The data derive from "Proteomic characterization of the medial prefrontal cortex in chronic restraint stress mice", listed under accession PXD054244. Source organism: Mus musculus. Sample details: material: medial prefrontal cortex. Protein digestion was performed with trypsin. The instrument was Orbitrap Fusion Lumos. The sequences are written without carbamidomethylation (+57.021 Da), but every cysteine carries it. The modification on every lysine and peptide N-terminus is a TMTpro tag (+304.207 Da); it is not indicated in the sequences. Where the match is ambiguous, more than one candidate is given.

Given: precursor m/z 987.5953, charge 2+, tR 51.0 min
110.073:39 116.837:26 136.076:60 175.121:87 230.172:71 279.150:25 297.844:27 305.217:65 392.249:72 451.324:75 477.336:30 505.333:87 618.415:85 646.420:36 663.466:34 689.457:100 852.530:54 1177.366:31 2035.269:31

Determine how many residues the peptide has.
13 residues.

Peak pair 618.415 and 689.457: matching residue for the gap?
Delta = 71.042; match: alanine (A) (residue mass 71.037).

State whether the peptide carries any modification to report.
None to report.

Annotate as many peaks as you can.
y1 451.324 | y3 663.466 | b1 392.249 | b2 505.333 | b3 618.415 | b4 689.457 | b5 852.530 | a2 477.336 | imm(Y) 136.076 | whole tag 305.217

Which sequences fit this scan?
SLIAYVGDSTVLK 99%

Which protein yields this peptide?
Embigin (Emb, P21995), residues 169 to 181.

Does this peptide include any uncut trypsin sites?
No missed cleavages.